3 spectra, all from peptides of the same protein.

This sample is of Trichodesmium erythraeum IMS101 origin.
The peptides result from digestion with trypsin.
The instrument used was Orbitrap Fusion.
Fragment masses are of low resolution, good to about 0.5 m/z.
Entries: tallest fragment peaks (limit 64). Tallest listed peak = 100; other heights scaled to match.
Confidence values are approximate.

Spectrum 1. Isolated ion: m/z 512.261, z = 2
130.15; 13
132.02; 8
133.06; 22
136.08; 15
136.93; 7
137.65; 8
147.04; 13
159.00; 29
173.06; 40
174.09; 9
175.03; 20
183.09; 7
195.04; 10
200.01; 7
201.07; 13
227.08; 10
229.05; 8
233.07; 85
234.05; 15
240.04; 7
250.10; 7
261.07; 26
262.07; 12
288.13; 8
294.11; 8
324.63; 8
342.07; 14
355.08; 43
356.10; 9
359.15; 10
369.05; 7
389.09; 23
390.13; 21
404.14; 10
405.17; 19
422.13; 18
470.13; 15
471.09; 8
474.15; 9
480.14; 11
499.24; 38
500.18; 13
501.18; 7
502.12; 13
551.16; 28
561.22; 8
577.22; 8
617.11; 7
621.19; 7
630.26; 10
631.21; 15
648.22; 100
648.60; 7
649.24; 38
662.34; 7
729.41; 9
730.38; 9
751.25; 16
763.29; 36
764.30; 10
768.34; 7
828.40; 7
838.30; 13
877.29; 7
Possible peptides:
#1 FLDPEQFK | 0.99
Peak identities: y1 147.04; a2 233.07; b2 261.07; y2 294.11; y5^2+ 324.63; y3-H2O 404.14; y3-NH3 405.17; y3 422.13; y4 551.16; y5-H2O 630.26; y5-NH3 631.21; y5 648.22; y6 763.29; y6 13C 764.30; b7 877.29

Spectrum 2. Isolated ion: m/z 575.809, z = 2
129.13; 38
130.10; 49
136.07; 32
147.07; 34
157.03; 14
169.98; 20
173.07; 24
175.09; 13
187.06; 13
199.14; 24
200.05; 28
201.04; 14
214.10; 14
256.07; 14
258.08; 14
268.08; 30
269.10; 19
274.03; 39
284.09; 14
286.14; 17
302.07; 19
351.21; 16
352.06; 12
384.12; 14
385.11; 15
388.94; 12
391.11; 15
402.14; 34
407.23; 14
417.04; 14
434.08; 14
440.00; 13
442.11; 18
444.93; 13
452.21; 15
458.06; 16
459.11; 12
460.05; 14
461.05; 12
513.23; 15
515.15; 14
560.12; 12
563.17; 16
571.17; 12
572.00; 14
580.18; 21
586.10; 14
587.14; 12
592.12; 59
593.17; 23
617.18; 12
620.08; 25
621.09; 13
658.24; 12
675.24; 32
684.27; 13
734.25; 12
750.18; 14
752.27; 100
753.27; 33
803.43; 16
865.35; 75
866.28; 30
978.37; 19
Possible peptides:
#1 ATIIGDQTFGK | 0.99
Peak identities: y1 147.07; b2 173.07; y2-NH3 187.06; a3 258.08; b3-H2O 268.08; b3 286.14; y3 351.21; y4 452.21; y5-NH3 563.17; b6 571.17; y5 580.18; y7-H2O 734.25; y7 752.27; y7 13C 753.27; y8 865.35; y8 13C 866.28; y9 978.37

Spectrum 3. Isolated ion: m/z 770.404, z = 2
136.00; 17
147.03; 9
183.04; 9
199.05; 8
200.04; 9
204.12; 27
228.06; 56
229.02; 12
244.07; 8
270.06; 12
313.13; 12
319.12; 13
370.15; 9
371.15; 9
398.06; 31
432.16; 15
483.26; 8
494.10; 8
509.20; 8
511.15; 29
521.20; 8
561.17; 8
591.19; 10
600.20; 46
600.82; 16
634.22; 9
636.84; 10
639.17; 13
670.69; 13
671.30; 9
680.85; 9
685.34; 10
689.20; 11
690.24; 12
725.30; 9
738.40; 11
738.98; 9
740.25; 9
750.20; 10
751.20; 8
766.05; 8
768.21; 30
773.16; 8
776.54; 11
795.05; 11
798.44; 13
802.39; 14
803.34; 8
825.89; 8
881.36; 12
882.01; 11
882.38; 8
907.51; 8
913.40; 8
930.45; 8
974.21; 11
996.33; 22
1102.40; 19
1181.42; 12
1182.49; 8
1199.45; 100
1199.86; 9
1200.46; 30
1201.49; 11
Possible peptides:
#1 GGLLPGDQIQEIDGK | 0.99
Peak identities: y1 147.03; a3 200.04; y2 204.12; b3 228.06; a4 313.13; y3 319.12; y4 432.16; y5 561.17; y11^2+ 600.20; y6-H2O 671.30; y6 689.20; b8 738.40; y7 802.39; y7 13C 803.34; y8-NH3 913.40; y8 930.45; y10 1102.40; y11 1199.45

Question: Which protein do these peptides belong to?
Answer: Carboxyl-terminal-processing protease (Tery_2406, Q112F0).

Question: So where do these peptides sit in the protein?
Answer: FLDPEQFK (105-112), GGLLPGDQIQEIDGK (152-166), ATIIGDQTFGK (335-345).

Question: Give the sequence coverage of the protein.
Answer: Coverage 8% (34/434 residues).